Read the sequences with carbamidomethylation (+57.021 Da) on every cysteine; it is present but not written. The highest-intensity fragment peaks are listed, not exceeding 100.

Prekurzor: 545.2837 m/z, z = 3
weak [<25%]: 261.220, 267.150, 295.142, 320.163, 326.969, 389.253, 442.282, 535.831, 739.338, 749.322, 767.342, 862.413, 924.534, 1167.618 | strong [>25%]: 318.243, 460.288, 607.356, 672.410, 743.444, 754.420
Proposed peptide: TAFFGGEGLFFATLR [confident]
Chemical formula: C79H112N18O20; Calculated mass: 1632.8300 Da; Error: -0.5 ppm; Backbone bonds with an ion: 8 of 14
Ion assignments:
m/z 389.25: y3+
m/z 460.29: y4+
m/z 607.36: y5+
m/z 754.42: y6+
m/z 924.53: y8+
m/z 1167.62: y11+
m/z 320.16: b3+
m/z 767.34: b8+
m/z 442.28: y4-H2O+
m/z 749.32: b8-H2O+
m/z 862.41: b9-H2O+
m/z 739.34: a8+

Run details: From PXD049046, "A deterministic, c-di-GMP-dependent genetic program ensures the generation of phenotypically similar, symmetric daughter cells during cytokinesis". Sample organism: Myxococcus xanthus. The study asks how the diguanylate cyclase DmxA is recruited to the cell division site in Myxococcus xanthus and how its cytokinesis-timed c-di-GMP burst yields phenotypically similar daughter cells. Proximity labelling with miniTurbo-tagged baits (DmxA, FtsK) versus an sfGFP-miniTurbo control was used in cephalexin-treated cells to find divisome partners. Conditions of this sample: material: cells; treatment: biotin 100 µM and cephalexin 35 µg/ml; time: 4 h; medium: 1% CTT liquid medium; extract: streptavidin enrichment of biotinylated proteins, on-bead tryptic digest. The enzyme used for digestion was trypsin. Instrument: Orbitrap Exploris 480, HCD.